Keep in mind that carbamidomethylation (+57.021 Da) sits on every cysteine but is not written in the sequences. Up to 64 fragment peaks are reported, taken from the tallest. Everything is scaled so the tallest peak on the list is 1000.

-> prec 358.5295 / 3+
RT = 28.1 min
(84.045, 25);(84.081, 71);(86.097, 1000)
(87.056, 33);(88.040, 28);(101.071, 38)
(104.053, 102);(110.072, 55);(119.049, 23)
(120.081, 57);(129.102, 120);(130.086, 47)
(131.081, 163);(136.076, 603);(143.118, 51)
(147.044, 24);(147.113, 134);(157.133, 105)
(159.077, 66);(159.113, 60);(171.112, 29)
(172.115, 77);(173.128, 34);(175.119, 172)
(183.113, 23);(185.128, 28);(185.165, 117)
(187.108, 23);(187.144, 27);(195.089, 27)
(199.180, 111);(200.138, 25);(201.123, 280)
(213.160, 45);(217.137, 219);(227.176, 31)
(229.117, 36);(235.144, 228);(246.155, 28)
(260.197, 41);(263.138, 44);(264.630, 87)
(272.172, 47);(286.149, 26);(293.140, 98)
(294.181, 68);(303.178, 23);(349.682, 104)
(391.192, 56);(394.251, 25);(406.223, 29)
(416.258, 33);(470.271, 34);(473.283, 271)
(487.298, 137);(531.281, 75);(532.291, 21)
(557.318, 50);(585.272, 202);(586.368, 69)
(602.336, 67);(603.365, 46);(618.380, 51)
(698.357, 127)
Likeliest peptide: YVILGHSER - 0.50 or YVIIGHSER - 0.50
Leucine and isoleucine cannot be told apart here.
Measured neutral mass: 1072.567 Da
Peak assignments, taking the likeliest candidate: immonium L/I = 86.097 | immonium Y = 136.076 | a2 = 235.144 | y5 = 585.272 | y1 = 175.119 | y6 = 698.357 | internal VI-CO = 185.165 | internal IL-CO = 199.180 | y6(2+) = 349.682 | y5(2+) = 293.140 | y4(2+) = 264.630 | y3 = 391.192 | immonium H = 110.072 | internal LG-CO = 143.118 | internal VI = 213.160 | b2 = 263.138 | internal IL = 227.176 | internal LG = 171.112 | y7(2+) = 406.223 | internal GH = 195.089 | y2-H2O = 286.149 | immonium E-H2O = 84.045

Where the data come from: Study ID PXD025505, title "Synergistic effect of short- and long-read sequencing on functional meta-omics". The study compares short-read, long-read and hybrid metagenomic assemblies for gene and protein prediction. For one human fecal sample from a healthy volunteer, metatranscriptomic and metaproteomic data were used to check the metagenome-based protein predictions. The single metaproteomic run is searched against the predicted protein databases. Sample conditions: organism: human gut metagenome; material: feces; clinical group: healthy; extract: protein fraction from sequential DNA/RNA/protein extraction, in-gel tryptic digest. The sample was digested using trypsin. MS instrument: Q Exactive HF.